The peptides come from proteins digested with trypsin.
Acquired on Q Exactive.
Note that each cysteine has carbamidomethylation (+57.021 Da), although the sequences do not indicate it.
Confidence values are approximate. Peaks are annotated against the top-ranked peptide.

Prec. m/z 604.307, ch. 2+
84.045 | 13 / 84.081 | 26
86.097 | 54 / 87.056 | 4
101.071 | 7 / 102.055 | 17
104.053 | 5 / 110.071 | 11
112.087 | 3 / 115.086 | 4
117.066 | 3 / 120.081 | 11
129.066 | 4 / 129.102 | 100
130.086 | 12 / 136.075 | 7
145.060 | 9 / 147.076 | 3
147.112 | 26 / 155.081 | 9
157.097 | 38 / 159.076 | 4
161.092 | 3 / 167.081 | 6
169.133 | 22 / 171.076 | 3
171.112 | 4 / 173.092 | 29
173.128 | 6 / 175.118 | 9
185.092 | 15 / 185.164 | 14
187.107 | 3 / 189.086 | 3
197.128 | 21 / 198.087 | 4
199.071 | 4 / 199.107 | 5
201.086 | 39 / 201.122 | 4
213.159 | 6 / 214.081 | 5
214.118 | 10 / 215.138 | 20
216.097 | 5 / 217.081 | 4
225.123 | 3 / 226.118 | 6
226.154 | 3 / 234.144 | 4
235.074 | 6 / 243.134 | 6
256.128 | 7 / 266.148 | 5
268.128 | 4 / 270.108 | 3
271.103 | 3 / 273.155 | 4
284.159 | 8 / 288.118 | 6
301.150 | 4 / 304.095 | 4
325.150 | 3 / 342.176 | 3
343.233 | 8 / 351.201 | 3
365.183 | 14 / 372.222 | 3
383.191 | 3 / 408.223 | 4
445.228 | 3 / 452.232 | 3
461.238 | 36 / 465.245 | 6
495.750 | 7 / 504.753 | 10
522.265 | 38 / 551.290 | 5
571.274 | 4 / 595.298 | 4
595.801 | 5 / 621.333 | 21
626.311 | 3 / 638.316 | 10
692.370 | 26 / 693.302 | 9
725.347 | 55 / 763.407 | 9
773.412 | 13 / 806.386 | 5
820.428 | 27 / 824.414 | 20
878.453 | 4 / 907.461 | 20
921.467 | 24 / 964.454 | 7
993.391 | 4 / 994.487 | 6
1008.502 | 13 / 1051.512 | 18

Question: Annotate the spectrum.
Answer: y1 (147.112); y3 (351.201); y4 (408.223); y5 (465.245); y6 (522.265); y7 (621.333); y8 (692.370); y9 (763.407); y10 (820.428); y11 (907.461); y12 (994.487); y13 (1051.512); b2 (157.097); b3 (214.118); b4 (301.150); y1-NH3 (130.086); y11-H2O 2+ (445.228); a2 (129.102); a4 (273.155); precursor-H2O 2+ (595.298); internal-SGA-H2O (198.087); internal-SGA (216.097); Imm-K-NH3 (84.081); Imm-F (120.081); precursor-H2O 2+ isotope (595.801)

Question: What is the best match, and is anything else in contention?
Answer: GVGSSGAAVGGGGFK, probability 0.99